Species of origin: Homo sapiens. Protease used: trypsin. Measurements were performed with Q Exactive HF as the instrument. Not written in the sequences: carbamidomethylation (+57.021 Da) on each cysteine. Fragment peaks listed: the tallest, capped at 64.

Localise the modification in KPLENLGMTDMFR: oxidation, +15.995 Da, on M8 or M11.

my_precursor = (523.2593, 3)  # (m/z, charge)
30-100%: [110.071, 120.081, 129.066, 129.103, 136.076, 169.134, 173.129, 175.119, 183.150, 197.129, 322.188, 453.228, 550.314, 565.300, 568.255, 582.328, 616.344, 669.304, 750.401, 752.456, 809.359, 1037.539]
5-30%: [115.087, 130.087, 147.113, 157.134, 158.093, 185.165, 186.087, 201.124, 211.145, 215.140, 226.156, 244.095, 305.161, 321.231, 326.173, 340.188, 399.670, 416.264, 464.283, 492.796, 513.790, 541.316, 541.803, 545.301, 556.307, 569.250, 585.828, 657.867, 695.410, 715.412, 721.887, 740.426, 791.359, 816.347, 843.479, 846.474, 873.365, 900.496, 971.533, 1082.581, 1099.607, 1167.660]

On the basis of y3 at 453.228, y4 at 568.255 and y5 at 669.304, the site that fits is M8, not M11. With the modification at M8, the peptide reads KPLENLGM[Oxidation]TDMFR.

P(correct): 99%
Peak identities:
y1 175.119
y2 322.188
y3 453.228
y4 568.255
y5 669.304
y6 816.347
y7 873.365
b2 226.156
b5 582.328
b6 695.410
y1-NH3 158.093
y2-NH3 305.161
y6-H2O++ 399.670
y7-CH4SO 809.359
b3-H2O 321.231
b5-NH3 565.300
int PLE 340.188
imm F 120.081